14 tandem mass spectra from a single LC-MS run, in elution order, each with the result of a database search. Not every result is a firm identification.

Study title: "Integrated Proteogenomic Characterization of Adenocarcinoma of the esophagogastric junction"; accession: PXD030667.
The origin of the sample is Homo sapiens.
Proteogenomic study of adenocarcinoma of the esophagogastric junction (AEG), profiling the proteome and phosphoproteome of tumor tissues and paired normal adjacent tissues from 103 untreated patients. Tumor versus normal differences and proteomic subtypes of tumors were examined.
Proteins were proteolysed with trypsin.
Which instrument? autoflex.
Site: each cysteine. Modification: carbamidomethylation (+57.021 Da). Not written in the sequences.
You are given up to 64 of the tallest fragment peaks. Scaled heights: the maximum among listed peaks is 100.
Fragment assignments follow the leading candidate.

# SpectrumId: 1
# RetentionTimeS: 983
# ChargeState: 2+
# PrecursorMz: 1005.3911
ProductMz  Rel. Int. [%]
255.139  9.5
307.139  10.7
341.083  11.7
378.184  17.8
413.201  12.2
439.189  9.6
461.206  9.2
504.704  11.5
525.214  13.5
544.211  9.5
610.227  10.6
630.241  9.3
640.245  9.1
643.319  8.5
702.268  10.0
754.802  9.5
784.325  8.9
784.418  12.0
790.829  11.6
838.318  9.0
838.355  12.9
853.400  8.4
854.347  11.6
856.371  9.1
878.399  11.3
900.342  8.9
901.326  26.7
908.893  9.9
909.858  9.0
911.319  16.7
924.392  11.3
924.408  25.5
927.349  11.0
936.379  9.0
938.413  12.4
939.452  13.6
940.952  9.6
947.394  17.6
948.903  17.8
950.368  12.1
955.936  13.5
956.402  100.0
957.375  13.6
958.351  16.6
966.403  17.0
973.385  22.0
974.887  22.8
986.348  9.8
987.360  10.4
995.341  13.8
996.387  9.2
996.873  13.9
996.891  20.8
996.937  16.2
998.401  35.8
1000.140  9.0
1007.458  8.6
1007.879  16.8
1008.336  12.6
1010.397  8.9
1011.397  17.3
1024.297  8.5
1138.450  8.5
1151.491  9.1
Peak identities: 307.139 [y2 +CK] | 378.184 [y3 +A] | 525.214 [y4 +M[+15.9949]] | 640.245 [y5 +D] | 901.326 [y7 +TC] | 911.319 [b8] | 1010.397 [b9 +V] | 956.402 [parent-H3PO4 2+] | 996.387 [parent-H2O 2+] | 996.873 [parent-NH3 2+] | 996.891 [parent-H2O 2+ isotope]
Proposed sequence: KGSS[+79.9663]NNQDVVTCDM[+15.9949]ACK, 0.50 or KGS[+79.9663]SNNQDVVTCDM[+15.9949]ACK, 0.40
Too few site-determining ions to place the modification firmly.
Species: Homo sapiens

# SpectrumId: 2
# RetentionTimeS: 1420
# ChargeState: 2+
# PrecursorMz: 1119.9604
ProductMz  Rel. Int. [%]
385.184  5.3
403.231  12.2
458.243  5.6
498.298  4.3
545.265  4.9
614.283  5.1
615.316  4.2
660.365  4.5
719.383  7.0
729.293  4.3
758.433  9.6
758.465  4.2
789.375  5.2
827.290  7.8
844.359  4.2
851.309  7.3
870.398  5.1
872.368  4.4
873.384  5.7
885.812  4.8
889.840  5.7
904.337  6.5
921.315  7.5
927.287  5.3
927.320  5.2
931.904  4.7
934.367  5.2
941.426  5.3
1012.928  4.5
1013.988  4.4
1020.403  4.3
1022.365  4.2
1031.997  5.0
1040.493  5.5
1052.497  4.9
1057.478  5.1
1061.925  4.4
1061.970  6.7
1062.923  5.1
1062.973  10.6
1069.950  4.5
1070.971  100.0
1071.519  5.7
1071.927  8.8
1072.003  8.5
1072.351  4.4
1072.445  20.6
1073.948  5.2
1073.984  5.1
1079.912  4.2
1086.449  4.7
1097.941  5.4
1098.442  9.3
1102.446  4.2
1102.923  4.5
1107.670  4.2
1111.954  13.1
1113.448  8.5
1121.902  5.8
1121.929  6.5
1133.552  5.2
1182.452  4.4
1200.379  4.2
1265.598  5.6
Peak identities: 403.231 [y3 +LDR] | 615.316 [y5 +PD] | 789.375 [y7 +SS] | 1040.493 [y10 +GPP] | 458.243 [b4] | 545.265 [b5 +S] | 827.290 [b7 +S[+79.9663]D] | 1265.598 [y12-H2O] | 614.283 [b6-H3PO4] | 1070.971 [parent-H3PO4 2+]
Proposed sequence: TEARSS[+79.9663]DEENGPPSSPDLDR, 0.60 or TEARS[+79.9663]SDEENGPPSSPDLDR, 0.25
Too few site-determining ions to place the modification firmly.
Species: Homo sapiens

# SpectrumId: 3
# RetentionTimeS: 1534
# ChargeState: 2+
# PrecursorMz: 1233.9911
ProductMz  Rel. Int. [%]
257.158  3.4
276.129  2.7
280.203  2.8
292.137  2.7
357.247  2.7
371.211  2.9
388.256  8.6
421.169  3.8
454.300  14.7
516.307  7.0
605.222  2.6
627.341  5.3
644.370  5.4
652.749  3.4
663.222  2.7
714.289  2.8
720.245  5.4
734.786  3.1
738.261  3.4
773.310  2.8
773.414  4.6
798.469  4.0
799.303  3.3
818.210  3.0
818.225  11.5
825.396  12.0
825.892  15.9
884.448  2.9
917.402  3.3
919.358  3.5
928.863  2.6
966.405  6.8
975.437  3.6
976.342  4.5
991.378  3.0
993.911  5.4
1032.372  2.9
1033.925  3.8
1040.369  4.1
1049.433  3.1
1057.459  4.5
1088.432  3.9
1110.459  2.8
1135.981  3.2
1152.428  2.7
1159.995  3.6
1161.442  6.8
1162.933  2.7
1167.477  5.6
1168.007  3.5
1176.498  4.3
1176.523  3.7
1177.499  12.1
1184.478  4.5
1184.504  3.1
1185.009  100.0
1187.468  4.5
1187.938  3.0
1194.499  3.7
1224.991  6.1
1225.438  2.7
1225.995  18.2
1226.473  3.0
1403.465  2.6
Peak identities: 388.256 [y3 +LQK] | 516.307 [y4 +Q] | 644.370 [y5 +Q] | 773.414 [y6 +E] | 825.396 [y13 2+] | 966.405 [y15 2+ +S[+79.9663]D] | 1088.432 [y17 2+ +ED] | 421.169 [b3 +YQE] | 818.225 [b6 +DS[+79.9663]D] | 976.342 [b15 2+] | 1040.369 [b16 2+ +Q] | 257.158 [y2-H2O] | 627.341 [y5-NH3] | 884.448 [y7-H2O] | 917.402 [y15-H3PO4 2+] | 605.222 [b5-H3PO4] | 720.245 [b6-H3PO4] | 652.749 [b11-H3PO4 2+] | 991.378 [b16-H3PO4 2+] | 1152.428 [b18-NH3 2+] | 1185.009 [parent-H3PO4 2+] | 1224.991 [parent-H2O 2+] | 825.892 [y13 2+ isotope]
Proposed sequence: YQEDS[+79.9663]DPERSDYEEQQLQK, 0.98
Mods: phosphorylation on S5; Species: Homo sapiens

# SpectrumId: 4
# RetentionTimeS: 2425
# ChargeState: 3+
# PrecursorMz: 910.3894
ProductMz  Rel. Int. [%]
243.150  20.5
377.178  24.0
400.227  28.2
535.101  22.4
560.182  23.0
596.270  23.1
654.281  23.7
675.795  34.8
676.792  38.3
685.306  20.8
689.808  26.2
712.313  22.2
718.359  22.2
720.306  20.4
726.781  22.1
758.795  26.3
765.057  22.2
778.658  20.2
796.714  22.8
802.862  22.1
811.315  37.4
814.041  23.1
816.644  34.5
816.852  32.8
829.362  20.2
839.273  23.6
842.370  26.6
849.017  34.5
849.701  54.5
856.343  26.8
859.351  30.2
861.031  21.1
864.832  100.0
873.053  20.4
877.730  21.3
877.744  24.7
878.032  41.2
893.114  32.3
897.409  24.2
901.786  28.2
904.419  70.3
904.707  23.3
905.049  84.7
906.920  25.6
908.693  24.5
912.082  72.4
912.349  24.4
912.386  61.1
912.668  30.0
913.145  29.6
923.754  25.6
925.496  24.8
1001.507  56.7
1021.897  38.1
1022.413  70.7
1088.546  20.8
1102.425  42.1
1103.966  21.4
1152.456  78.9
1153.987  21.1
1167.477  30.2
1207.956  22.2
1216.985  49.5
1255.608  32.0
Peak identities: 912.349 [y7] | 758.795 [y12 2+] | 864.832 [y14 2+ +PD] | 1021.897 [y17 2+ +LNS] | 1152.456 [y19 2+ +TC] | 849.017 [y21 3+ +IQ] | 1001.507 [b9] | 859.351 [y15-H3PO4 2+] | 1167.477 [y20-H3PO4 2+] | 1207.956 [y20-NH3 2+] | 877.730 [parent-H3PO4 3+] | 904.707 [parent-NH3 3+]
Proposed sequence: ALIQTCLNSPDS[+79.9663]PPRSDPT[+79.9663]TDQR, 0.20 or ALIQTCLNSPDS[+79.9663]PPRSDPTT[+79.9663]DQR, 0.20 or ALIQTCLNSPDS[+79.9663]PPRS[+79.9663]DPTTDQR, 0.20 or ALIQTCLNSPDSPPRS[+79.9663]DPTT[+79.9663]DQR, 0.10
Too few site-determining ions to place the modification firmly.

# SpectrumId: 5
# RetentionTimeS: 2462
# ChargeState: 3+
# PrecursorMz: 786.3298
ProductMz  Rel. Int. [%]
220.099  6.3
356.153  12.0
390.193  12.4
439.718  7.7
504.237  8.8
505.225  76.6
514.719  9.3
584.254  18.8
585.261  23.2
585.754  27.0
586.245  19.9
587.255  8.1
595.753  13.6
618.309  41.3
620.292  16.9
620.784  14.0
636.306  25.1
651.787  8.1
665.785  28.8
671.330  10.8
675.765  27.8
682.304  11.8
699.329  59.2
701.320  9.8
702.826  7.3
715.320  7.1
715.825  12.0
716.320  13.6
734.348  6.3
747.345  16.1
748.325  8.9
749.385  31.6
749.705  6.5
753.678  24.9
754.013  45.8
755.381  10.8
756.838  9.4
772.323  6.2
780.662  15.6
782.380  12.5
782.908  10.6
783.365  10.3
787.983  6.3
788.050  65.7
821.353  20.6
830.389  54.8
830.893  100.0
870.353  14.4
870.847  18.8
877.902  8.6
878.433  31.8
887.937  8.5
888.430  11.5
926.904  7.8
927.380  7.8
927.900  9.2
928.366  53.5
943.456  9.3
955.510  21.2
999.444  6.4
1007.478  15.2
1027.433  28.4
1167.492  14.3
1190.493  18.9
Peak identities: 390.193 [y3 +QDK] | 505.225 [y4 +D] | 618.309 [y5 +I] | 747.345 [y6 +E] | 928.366 [y7 +T[+79.9663]] | 1027.433 [y8 +V] | 1190.493 [y9 +Y] | 595.753 [y9 2+] | 675.765 [y10 2+ +C] | 636.306 [b7] | 749.385 [b8 +L] | 878.433 [b9 +E] | 439.718 [b9 2+] | 1007.478 [b10 +E] | 504.237 [b10 2+] | 1167.492 [b11 +C] | 584.254 [b11 2+] | 665.785 [b12 2+ +Y] | 715.320 [b13 2+ +V] | 870.353 [b15 2+ +T[+79.9663]E] | 926.904 [b16 2+ +I] | 830.389 [y7-H3PO4] | 756.838 [b14-H3PO4 2+] | 821.353 [b15-H3PO4 2+] | 877.902 [b16-H3PO4 2+] | 999.444 [b18-H3PO4 2+] | 753.678 [parent-H3PO4 3+] | 780.662 [parent-NH3 3+] | 715.825 [b13 2+ isotope] | 716.320 [b13 2+ 2nd isotope] | 754.013 [parent-H3PO4 3+ isotope] | 870.847 [b15 2+ isotope]
Proposed sequence: VHSPSGALEECYVT[+79.9663]EIDQDK, 0.99
Mods: phosphorylation on T14; Species: Homo sapiens

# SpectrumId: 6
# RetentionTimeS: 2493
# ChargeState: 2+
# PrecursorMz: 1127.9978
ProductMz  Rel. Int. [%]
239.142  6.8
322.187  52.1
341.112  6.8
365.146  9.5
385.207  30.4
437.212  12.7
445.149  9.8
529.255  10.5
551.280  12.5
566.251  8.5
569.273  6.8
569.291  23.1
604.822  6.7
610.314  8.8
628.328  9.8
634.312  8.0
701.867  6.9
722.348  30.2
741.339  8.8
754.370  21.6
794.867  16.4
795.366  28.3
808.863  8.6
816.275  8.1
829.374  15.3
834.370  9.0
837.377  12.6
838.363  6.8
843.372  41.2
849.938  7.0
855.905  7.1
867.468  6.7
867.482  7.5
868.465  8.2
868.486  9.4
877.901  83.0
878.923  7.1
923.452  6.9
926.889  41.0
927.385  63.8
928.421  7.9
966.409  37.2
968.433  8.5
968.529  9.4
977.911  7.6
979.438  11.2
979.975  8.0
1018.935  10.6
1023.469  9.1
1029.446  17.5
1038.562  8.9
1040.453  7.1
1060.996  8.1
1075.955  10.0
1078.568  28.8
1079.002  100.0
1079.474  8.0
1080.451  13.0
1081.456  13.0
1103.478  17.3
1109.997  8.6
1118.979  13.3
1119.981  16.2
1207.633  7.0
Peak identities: 322.187 [y2 +FR] | 437.212 [y3 +D] | 566.251 [y4 +E] | 722.348 [y6 +GV] | 837.377 [y7 +D] | 966.409 [y8 +E] | 1103.478 [y9 +H] | 794.867 [y14 2+] | 926.889 [y16 2+ +PS[+79.9663]] | 829.374 [y15-H3PO4 2+] | 877.901 [y16-H3PO4 2+] | 928.421 [y17-H3PO4 2+] | 1018.935 [y18-H2O 2+] | 385.207 [b4-H2O] | 569.291 [b6-H3PO4] | 1079.002 [parent-H3PO4 2+] | 1118.979 [parent-H2O 2+] | 795.366 [y14 2+ isotope] | 927.385 [y16 2+ isotope]
Proposed sequence: LSTTPS[+79.9663]PTSSLHEDGVEDFR, 0.95
Mods: phosphorylation on S6; Species: Homo sapiens

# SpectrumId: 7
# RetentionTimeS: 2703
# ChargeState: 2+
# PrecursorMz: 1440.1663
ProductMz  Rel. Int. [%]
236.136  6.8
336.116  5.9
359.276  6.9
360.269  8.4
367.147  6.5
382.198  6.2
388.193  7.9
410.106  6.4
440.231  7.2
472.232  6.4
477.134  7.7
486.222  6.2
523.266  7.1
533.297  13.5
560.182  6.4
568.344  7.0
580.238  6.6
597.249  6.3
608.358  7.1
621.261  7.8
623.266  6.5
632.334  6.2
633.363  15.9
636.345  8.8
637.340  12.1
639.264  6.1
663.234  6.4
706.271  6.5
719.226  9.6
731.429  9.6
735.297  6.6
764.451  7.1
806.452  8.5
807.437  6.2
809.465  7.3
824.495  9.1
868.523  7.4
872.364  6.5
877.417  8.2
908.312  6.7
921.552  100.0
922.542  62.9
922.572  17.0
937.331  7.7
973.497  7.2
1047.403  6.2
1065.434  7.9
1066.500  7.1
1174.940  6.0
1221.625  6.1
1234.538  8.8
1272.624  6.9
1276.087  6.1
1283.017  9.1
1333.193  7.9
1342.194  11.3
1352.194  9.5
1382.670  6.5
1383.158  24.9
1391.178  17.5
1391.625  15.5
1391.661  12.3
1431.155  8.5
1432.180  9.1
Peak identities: 824.495 [y7] | 921.552 [y8 +P] | 1272.624 [y11 +PSS[+79.9663]] | 1383.158 [y25 2+] | 410.106 [b3 +NQS[+79.9663]] | 937.331 [b8] | 1065.434 [b9 +K] | 639.264 [b6-H3PO4] | 719.226 [b6-H2O] | 1047.403 [b9-H2O] | 1391.178 [parent-H3PO4 2+] | 1431.155 [parent-H2O 2+]
Proposed sequence: NQS[+79.9663]PTEAEKPASSSLPSS[+79.9663]PPPQLLTR, 0.75 or NQS[+79.9663]PTEAEKPASSSLPS[+79.9663]SPPPQLLTR, 0.05
Too few site-determining ions to place the modification firmly.

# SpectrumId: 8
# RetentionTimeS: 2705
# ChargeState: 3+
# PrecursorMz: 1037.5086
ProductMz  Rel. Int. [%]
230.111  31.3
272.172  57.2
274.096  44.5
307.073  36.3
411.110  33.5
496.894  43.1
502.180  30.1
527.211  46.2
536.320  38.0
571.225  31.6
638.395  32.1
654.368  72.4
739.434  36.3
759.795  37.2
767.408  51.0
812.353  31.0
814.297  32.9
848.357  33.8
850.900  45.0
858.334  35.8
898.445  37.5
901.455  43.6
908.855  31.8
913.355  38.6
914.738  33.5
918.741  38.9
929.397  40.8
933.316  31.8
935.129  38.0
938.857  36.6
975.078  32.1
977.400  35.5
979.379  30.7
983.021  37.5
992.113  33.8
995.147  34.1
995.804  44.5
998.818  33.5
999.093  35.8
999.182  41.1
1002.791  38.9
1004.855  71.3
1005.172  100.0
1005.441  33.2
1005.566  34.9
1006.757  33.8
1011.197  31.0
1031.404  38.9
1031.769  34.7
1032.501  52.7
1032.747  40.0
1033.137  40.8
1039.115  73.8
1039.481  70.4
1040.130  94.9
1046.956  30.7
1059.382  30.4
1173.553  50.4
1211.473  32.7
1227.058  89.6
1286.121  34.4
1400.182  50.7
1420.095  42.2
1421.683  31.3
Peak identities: 272.172 [y2 +PR] | 654.368 [y5 +PER] | 1286.121 [y24 2+] | 767.408 [b7] | 1004.855 [parent-H3PO4 3+]
Proposed sequence: KWPQGAVPQLPPSAPATSEMTTT[+79.9663]PERPR, 0.30 or KWPQGAVPQLPPSAPATS[+79.9663]EMTTTPERPR, 0.10 or KWPQGAVPQLPPS[+79.9663]APATSEMTTTPERPR, 0.05
Too few site-determining ions to place the modification firmly.

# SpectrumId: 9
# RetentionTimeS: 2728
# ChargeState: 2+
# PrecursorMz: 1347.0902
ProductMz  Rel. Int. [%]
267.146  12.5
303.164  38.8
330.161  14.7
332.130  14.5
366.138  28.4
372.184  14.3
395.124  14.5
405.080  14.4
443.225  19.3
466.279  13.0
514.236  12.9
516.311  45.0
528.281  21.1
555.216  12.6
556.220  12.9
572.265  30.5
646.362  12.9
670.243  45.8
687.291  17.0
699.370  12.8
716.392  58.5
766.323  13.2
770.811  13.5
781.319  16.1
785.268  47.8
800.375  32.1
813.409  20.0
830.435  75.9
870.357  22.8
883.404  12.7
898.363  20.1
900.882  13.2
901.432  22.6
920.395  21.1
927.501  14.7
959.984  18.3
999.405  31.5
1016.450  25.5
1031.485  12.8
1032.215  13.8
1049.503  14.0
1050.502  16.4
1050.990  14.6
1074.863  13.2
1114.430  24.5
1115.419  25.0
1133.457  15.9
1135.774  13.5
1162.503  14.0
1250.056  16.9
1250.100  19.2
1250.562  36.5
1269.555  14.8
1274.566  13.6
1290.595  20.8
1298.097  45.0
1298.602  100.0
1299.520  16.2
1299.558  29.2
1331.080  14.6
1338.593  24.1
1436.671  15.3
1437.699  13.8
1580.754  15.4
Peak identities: 516.311 [y4] | 716.392 [y6 +AE] | 830.435 [y7 +N] | 303.164 [b3 +SSK] | 670.243 [b6 +S[+79.9663]AE] | 785.268 [b7 +D] | 898.363 [b8 +L] | 999.405 [b9 +T] | 1114.430 [b10 +D] | 699.370 [y6-NH3] | 813.409 [y7-NH3] | 372.184 [b4-H3PO4] | 443.225 [b5-H3PO4] | 572.265 [b6-H3PO4] | 687.291 [b7-H3PO4] | 800.375 [b8-H3PO4] | 901.432 [b9-H3PO4] | 1016.450 [b10-H3PO4] | 870.357 [a8] | 1298.097 [parent-H3PO4 2+] | 1338.593 [parent-NH3 2+] | 1298.602 [parent-H3PO4 2+ isotope]
Proposed sequence: SSKS[+79.9663]AEDLTDGSYDDVLNAEQLQK, 0.65 or S[+79.9663]SKSAEDLTDGSYDDVLNAEQLQK, 0.15 or SS[+79.9663]KSAEDLTDGSYDDVLNAEQLQK, 0.10
Too few site-determining ions to place the modification firmly.

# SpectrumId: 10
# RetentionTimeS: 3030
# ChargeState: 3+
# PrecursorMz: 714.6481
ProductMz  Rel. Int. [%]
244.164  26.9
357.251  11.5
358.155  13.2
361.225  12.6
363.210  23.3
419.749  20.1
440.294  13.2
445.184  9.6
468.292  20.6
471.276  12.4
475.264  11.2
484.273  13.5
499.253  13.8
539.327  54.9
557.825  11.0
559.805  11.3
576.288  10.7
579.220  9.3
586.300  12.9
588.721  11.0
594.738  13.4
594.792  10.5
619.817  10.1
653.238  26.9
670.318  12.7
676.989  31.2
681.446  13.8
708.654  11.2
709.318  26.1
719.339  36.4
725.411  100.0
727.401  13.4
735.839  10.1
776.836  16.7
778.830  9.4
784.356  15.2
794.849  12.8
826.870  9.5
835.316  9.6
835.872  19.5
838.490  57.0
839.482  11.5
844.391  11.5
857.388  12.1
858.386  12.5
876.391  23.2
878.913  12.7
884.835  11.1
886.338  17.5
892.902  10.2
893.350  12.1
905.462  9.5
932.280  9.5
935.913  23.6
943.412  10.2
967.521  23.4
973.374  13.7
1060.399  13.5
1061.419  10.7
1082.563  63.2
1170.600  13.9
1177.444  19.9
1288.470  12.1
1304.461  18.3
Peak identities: 244.164 [y2 +PK] | 357.251 [y3 +I] | 719.339 [y6 +CSD] | 886.338 [y7 +S[+79.9663]] | 973.374 [y8 +S] | 1060.399 [y9 +S] | 1304.461 [y11 +ED] | 468.292 [b4] | 539.327 [b5 +A] | 725.411 [b6 +W] | 363.210 [b6 2+] | 838.490 [b7 +L] | 419.749 [b7 2+] | 967.521 [b8 +E] | 484.273 [b8 2+] | 1082.563 [b9 +D] | 893.350 [b15 2+] | 579.220 [y10-H2O 2+] | 935.913 [y16-H2O 2+] | 475.264 [b8-H2O 2+] | 576.288 [b10-H2O 2+] | 619.817 [b11-H2O 2+] | 884.835 [b15-NH3 2+] | 440.294 [a4] | 708.654 [parent-H2O 3+]
Proposed sequence: RPTLAWLEDSSS[+79.9663]CSDIPK, 0.65 or RPTLAWLEDSS[+79.9663]SCSDIPK, 0.25 or RPTLAWLEDSSSCS[+79.9663]DIPK, 0.05 or RPTLAWLEDS[+79.9663]SSCSDIPK, 0.05
Too few site-determining ions to place the modification firmly.
Species: Homo sapiens

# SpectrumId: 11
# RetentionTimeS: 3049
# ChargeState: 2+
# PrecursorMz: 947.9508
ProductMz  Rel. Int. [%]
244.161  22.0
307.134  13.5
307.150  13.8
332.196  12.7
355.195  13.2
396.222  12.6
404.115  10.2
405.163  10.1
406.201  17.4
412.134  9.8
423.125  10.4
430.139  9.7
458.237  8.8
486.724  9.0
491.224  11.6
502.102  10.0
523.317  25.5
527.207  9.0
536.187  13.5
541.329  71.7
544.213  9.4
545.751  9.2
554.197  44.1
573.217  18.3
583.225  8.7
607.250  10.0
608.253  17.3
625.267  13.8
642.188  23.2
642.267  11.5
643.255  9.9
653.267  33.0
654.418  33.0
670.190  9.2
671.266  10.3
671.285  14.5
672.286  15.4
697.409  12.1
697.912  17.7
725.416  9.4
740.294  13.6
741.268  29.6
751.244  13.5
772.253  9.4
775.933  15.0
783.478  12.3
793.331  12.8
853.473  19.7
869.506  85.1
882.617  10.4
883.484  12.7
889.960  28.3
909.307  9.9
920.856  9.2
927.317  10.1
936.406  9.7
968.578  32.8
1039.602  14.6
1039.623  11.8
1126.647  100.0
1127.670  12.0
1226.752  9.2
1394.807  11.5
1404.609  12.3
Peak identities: 244.161 [y2 +PK] | 541.329 [y5 +PLS] | 654.418 [y6 +L] | 869.506 [y8 +SQ] | 968.578 [y9 +V] | 1039.623 [y10 +A] | 1126.647 [y11 +S] | 697.409 [y14 2+ +PAV] | 502.102 [b4] | 670.190 [b6 +PA] | 927.317 [b9 +VSA] | 523.317 [y5-H2O] | 671.285 [b7-H3PO4] | 751.244 [b7-H2O] | 909.307 [b9-H2O] | 355.195 [int(PAVS)] | 423.125 [int(SS[+79.9663]PA)] | 697.912 [y14 2+ isotope]
Proposed sequence: SCSS[+79.9663]PAVSAVSQLPLSPK, 0.60 or S[+79.9663]CSSPAVSAVSQLPLSPK, 0.30 or SCS[+79.9663]SPAVSAVSQLPLSPK, 0.10
Too few site-determining ions to place the modification firmly.
Species: Homo sapiens

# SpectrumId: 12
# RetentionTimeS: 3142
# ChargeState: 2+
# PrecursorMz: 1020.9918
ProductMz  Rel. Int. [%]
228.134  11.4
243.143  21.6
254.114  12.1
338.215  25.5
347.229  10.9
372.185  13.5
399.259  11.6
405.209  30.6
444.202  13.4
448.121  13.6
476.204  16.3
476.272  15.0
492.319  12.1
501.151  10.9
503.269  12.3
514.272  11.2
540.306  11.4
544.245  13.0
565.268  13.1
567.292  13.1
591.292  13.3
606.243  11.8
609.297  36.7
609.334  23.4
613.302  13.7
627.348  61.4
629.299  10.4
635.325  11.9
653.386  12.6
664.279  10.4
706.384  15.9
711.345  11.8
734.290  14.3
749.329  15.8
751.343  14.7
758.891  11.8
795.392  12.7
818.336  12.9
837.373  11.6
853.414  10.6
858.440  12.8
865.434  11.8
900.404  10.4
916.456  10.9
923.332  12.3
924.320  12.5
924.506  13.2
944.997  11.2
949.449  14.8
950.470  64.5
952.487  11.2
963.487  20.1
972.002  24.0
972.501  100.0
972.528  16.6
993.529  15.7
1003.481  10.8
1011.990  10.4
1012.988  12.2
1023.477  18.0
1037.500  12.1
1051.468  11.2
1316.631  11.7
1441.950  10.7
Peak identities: 405.209 [y4] | 609.297 [y6 +GF] | 853.414 [y8 +LM] | 950.470 [y9 +P] | 751.343 [y14 2+] | 228.134 [b3 +LGG] | 540.306 [b6 +KPS] | 627.348 [b7 +S] | 924.506 [b10 +PSL] | 243.143 [y2-H2O] | 591.292 [y6-H2O] | 858.440 [y17-H3PO4 2+] | 338.215 [b4-H2O] | 609.334 [b7-H2O] | 706.384 [b8-H2O] | 993.529 [b11-H3PO4] | 972.002 [parent-H3PO4 2+] | 1011.990 [parent-H2O 2+]
Proposed sequence: LGGKPSSPSLS[+79.9663]PLMGFGSNK, 0.55 or LGGKPSSPS[+79.9663]LSPLMGFGSNK, 0.30 or LGGKPSS[+79.9663]PSLSPLMGFGSNK, 0.05
Too few site-determining ions to place the modification firmly.
Species: Homo sapiens

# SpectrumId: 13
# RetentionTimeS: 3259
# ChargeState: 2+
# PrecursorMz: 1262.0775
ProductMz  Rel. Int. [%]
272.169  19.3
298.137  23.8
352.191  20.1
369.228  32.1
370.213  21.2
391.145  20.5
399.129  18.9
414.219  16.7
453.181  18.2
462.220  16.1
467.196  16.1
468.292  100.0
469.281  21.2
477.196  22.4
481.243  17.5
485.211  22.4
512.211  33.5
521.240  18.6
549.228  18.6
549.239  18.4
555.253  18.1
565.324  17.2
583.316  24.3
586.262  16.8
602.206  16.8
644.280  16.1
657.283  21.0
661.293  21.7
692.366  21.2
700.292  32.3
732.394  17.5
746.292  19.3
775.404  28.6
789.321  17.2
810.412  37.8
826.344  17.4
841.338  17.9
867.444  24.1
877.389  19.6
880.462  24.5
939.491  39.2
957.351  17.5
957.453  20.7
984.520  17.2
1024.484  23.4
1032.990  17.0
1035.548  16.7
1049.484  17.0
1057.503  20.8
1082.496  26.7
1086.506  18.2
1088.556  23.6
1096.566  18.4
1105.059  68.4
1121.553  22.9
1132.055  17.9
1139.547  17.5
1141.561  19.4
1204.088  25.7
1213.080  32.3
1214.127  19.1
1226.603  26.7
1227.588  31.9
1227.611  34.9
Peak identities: 272.169 [y2 +PR] | 369.228 [y3 +P] | 468.292 [y4 +V] | 583.316 [y5 +D] | 867.444 [y7 +HF] | 1139.547 [y10 +GSQ] | 1226.603 [y11 +S] | 775.404 [y14 2+ +PLL] | 352.191 [y3-NH3] | 1121.553 [y10-H2O] | 939.491 [y18-H3PO4 2+] | 1105.059 [y21-H3PO4 2+] | 1086.506 [b11-H3PO4] | 1213.080 [parent-H3PO4 2+] | 1227.611 [y11 isotope]
Proposed sequence: ESPFSTSAS[+79.9663]PLLSGSQHFDVPPR, 0.40 or ES[+79.9663]PFSTSASPLLSGSQHFDVPPR, 0.20 or ESPFSTS[+79.9663]ASPLLSGSQHFDVPPR, 0.15 or ESPFS[+79.9663]TSASPLLSGSQHFDVPPR, 0.10
Too few site-determining ions to place the modification firmly.
Species: Homo sapiens

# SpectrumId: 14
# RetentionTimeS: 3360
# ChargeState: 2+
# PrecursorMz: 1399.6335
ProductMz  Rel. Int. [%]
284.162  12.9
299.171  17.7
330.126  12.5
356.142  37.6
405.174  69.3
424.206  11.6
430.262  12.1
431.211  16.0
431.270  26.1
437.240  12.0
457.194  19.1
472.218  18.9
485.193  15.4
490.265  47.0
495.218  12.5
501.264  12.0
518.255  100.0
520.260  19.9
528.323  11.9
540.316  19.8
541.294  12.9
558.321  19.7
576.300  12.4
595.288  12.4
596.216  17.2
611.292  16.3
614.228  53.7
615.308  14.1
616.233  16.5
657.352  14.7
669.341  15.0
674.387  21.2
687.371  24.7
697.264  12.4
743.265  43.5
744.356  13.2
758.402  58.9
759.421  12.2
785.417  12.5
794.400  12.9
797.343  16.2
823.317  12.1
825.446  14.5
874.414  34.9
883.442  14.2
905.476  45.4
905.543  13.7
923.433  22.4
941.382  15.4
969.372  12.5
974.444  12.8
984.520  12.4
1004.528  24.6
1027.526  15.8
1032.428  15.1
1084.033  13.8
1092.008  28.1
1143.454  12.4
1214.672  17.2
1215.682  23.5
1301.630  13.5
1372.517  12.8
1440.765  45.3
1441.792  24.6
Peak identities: 430.262 [y4] | 558.321 [y5 +Q] | 687.371 [y6 +E] | 758.402 [y7 +A] | 905.476 [y8 +F] | 1004.528 [y9 +V] | 1214.672 [y11 +PL] | 1440.765 [y13 +PE] | 785.417 [y14 2+ +E] | 1092.008 [y19 2+] | 616.233 [b5] | 540.316 [y5-H2O] | 541.294 [y5-NH3] | 669.341 [y6-H2O] | 405.174 [b4-H3PO4] | 518.255 [b5-H3PO4] | 615.308 [b6-H3PO4] | 744.356 [b7-H3PO4] | 356.142 [int(PEE)] | 437.240 [int(PEPL)] | 614.228 [int(PEEEE)] | 743.265 [int(PEEEEE)] | 1215.682 [y11 isotope]
Proposed sequence: S[+79.9663]TFSLPEEEEEPEPLVFAEQPSVK, 0.65 or STFS[+79.9663]LPEEEEEPEPLVFAEQPSVK, 0.30
Too few site-determining ions to place the modification firmly.
Species: Homo sapiens